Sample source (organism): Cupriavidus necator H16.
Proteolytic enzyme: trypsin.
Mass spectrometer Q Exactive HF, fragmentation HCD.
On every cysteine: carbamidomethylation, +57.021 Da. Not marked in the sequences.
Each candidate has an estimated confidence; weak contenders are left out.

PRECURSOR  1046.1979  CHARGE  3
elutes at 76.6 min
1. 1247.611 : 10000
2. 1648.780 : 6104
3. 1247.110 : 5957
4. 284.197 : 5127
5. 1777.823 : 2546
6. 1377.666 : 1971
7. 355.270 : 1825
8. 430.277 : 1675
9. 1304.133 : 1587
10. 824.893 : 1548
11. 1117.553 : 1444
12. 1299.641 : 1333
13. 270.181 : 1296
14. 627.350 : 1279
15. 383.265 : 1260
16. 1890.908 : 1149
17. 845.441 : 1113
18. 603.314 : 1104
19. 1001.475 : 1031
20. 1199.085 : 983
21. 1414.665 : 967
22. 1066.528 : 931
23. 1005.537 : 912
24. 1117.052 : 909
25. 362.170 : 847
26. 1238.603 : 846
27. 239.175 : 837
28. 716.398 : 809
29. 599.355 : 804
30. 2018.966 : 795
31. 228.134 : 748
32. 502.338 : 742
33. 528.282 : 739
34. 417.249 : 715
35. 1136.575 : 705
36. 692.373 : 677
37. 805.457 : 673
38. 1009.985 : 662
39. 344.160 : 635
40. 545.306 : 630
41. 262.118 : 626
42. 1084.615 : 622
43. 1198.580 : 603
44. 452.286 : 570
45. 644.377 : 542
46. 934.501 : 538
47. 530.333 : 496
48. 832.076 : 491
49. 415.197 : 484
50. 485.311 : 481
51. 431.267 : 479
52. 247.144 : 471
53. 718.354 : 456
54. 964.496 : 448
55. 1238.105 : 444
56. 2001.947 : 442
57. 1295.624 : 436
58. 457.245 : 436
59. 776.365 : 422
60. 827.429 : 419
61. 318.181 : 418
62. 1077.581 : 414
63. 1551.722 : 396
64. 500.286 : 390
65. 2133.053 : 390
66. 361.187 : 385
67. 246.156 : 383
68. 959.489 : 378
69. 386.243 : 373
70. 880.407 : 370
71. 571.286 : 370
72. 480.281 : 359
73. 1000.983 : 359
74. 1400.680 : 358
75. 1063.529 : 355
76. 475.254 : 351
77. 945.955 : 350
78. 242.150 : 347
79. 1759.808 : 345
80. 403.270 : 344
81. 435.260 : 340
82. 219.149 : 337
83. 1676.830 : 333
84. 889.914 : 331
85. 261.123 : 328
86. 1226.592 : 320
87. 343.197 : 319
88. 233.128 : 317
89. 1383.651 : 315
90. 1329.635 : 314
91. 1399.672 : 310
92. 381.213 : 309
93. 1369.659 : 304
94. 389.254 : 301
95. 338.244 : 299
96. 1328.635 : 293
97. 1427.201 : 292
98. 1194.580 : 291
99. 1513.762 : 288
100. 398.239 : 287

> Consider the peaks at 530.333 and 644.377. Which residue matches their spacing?
Gap 114.044: asparagine (N), residue mass 114.043.

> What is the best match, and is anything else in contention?
LGLVFNPYTIQIEPHDYMAELFDAIAR
Confidence in the match: 99%

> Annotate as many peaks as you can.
[(219.149, "VF-CO internal"), (233.128, "PY-CO internal"), (242.150, "IQ internal"), (246.156, "y2"), (247.144, "VF internal"), (261.123, "PY internal"), (262.118, "FN internal"), (270.181, "GLV internal"), (284.197, "b3"), (343.197, "TIQ internal"), (344.160, "PYT-H2O internal"), (355.270, "a4"), (361.187, "VFN internal"), (362.170, "PYT internal"), (383.265, "b4"), (417.249, "GLVF internal"), (430.277, "y4"), (475.254, "PYTI internal"), (502.338, "a5"), (528.282, "y5-NH3"), (530.333, "b5"), (545.306, "y5"), (603.314, "PYTIQ internal"), (627.350, "b6-NH3"), (644.377, "b6"), (692.373, "y6"), (716.398, "PYTIQI internal"), (776.365, "y13^2+"), (805.457, "y7"), (824.893, "y14^2+"), (880.407, "y15-H2O^2+"), (934.501, "y8"), (945.955, "y16^2+"), (1000.983, "y17-H2O^2+"), (1001.475, "y17-NH3^2+"), (1005.537, "b9"), (1009.985, "y17^2+"), (1066.528, "b18^2+"), (1117.052, "y19^2+"), (1117.553, "y19^2+ 13C"), (1136.575, "y10"), (1198.580, "y20^2+"), (1199.085, "y20^2+ 13C"), (1238.105, "y21-H2O^2+"), (1238.603, "y21-NH3^2+"), (1247.110, "y21^2+"), (1247.611, "y21^2+ 13C"), (1295.624, "y22-NH3^2+"), (1299.641, "y11"), (1304.133, "y22^2+"), (1377.666, "y23^2+"), (1414.665, "y12"), (1427.201, "y24^2+"), (1551.722, "y13"), (1648.780, "y14"), (1759.808, "y15-H2O"), (1777.823, "y15"), (1890.908, "y16"), (2001.947, "y17-NH3"), (2018.966, "y17")]

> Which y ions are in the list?
y2, y4, y5, y6, y7, y8, y10, y11, y12, y13, y14, y15, y16, y17, y19, y20, y21, y22, y23 and y24.